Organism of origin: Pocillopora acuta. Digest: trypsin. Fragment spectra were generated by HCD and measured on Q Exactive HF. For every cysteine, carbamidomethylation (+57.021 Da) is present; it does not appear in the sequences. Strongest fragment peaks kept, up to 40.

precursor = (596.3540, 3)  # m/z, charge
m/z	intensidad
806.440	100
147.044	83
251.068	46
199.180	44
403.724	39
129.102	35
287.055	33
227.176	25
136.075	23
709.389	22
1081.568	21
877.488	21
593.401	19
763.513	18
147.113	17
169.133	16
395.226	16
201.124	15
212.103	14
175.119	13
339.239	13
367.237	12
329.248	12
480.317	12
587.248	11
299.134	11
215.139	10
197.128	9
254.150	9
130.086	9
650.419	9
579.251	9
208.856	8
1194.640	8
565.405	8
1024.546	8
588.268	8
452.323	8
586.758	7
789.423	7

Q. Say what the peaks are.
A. y1-H2O 129.102; y1-NH3 130.086; y1 147.113; int(PV-CO) 169.133; int(PV) 197.128; a2 199.180; int(SL) 201.124; int(PN) 212.103; int(LT) 215.139; b2 227.176; int(GPV) 254.150; int(PNS) 299.134; y3 395.226; y7^2+ 403.724; a6 565.405; b6 593.401; y6 709.389; b8 763.513; y7 806.440; y9 1024.546; y10 1081.568; y11 1194.640

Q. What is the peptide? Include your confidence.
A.
  LLLGPVLGFAPNSLTFK 0.99

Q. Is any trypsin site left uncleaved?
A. It has none.

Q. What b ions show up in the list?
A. b2, b6 and b8.

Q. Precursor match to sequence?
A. The calculated value is m/z 596.3537, and the resulting error is +0.5 ppm.

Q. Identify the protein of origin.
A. alpha-mannosidase (pdam_00016808, A0A3M6TF25, Pocillopora damicornis), residues 1148 to 1164; it is shared, with other genes numbering 1.